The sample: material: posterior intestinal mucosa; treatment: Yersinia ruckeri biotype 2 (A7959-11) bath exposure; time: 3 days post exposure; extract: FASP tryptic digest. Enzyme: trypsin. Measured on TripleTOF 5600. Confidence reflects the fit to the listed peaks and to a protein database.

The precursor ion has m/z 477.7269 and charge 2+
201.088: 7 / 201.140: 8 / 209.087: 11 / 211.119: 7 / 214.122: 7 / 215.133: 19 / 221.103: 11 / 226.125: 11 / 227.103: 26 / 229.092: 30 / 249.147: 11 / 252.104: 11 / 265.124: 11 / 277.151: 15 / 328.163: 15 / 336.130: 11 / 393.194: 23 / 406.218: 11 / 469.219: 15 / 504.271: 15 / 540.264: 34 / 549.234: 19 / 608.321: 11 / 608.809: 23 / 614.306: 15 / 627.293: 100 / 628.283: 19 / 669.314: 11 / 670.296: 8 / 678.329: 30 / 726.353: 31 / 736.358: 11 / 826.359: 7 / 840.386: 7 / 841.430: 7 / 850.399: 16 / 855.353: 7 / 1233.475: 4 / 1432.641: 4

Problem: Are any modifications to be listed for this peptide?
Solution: No.

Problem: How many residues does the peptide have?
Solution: Residue count: 8.

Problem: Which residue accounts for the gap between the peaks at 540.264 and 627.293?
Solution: The separation is 87.029, consistent with serine (S) at residue mass 87.032.

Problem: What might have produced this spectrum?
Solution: NNVSFMSR
Conf.: 98%

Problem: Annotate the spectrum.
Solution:
- 627.29: y5+
- 540.26: y4+
- 726.35: y6+
- 229.09: b2+
- 393.19: y3+
- 328.16: b3+
- 469.22: prec-NH3++

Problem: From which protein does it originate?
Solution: Extended synaptotagmin-like protein 1a (A0A8C7VWX1), residues 1324 to 1331; the same sequence is also encoded elsewhere (other genes: 16).

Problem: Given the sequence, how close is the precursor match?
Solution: The calculated m/z equals 477.7267; accordingly, the error equals +0.4 ppm.

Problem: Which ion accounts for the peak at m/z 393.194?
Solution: mz=393.194; ion=y3+; description=the last 3 residues (MSR), charge 1+

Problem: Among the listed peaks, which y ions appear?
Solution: y3, y4, y5 and y6.